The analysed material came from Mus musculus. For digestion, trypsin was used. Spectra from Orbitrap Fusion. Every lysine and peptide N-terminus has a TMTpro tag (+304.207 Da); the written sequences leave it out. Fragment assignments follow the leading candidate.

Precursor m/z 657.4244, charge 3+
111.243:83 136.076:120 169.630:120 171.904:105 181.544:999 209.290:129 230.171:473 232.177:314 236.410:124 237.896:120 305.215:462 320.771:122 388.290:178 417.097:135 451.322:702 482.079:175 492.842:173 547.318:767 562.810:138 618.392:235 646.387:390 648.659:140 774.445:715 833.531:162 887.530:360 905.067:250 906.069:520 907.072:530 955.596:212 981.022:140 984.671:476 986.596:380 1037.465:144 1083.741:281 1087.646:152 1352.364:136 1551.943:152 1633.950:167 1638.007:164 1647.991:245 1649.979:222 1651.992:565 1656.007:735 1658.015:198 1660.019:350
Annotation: 547.318 = b3+, 774.445 = b5+, 451.322 = y1+, 984.671 = y3+, 305.215 = tag ion, 646.387 = b4+, 986.596 = b7+, 887.530 = b6+, 1083.741 = y4+, 618.392 = a4+, 492.842 = y3++, 1087.646 = b8+
Best candidate: GGQVQIVTKK
Confidence: secure, 99%
Calculated mass: 1969.2506 Da | Precursor mass error: +0.4 ppm | Explained intensity: 38% | Bonds covered: 7 of 9 | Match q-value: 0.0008 | Protein: Microtubule-associated protein 2 (Map2, P20357) | Organism: Mus musculus | Observed mass: 1969.251 Da | Stretches of unproven order: G1-Q3